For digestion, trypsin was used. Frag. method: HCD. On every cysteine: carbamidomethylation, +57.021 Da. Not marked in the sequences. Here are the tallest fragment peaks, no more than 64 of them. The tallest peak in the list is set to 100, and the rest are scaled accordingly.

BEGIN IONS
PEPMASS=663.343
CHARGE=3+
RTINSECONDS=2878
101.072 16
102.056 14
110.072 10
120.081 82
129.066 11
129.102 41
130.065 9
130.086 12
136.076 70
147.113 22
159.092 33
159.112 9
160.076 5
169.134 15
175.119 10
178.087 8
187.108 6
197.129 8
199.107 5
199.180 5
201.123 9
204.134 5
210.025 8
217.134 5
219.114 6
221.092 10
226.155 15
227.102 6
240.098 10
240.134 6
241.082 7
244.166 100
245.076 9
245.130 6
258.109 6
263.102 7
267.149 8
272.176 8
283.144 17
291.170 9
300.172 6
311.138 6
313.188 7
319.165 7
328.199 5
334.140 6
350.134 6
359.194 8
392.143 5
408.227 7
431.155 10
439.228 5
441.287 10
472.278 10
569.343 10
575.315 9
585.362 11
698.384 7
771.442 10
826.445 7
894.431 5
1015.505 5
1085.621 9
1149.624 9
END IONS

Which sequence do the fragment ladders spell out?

A neutral mass of 1987.007 Da follows from the precursor at m/z 663.343 with charge 3+.

For the y series, read from the C-terminus and start from water plus a proton (19.018):
y1 147.113: +128.095 = K
y2 244.166: +97.053 = P
y3 359.194: +115.028 = D
y4 472.278: +113.084 = L/I
y5 585.362: +113.084 = L/I
y6 771.442: +186.080 = W
y8 1015.505: +244.063 = a gap (could be D + E, in either order)
Step from the last y ion to MH+: 972.51 = a stretch of undetermined residues

Stepping through the b ions from the N-terminus, beginning from a proton (1.007):
b? 328.199: +327.192 = a stretch of undetermined residues
b? 441.287: +113.088 = L/I
b? 569.343: +128.056 = Q
b? 698.384: +129.041 = E
b? 826.445: +128.061 = Q

The complement of y 1015.505 lies 147.07 from b 826.445: F

These steps get as far as [327.192]LQEQF[244.063]WLLDPK, leaving the gaps open. Each L may be isoleucine.

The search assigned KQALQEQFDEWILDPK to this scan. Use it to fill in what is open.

Gap 327.192 -> KQA (327.191)
Gap 244.063 -> DE (244.070)
Whole peptide: calculated 1987.005 Da, measured 1987.007.

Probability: 0.99
Annotated peaks: y1 at 147.11 | y2 at 244.17 | y3 at 359.19 | y4 at 472.28 | y5 at 585.36 | y6 at 771.44 | y8 at 1015.51 | b3 at 328.20 | b4 at 441.29 | b5 at 569.34 | b6 at 698.38 | b7 at 826.45 | y1-18 at 129.10 | y1-17 at 130.09 | y2-18 at 226.16 | b2-17 at 240.13 | b2-18(2+) at 120.08 | QE-18 internal at 240.10 | DE internal at 245.08 | QE internal at 258.11 | FD internal at 263.10 | WI-28 internal at 272.18 | WI internal at 300.17 | QAL internal at 313.19 | DEW internal at 431.16 | Imm-Q at 101.07 | Imm-E at 102.06 | Imm-W at 159.09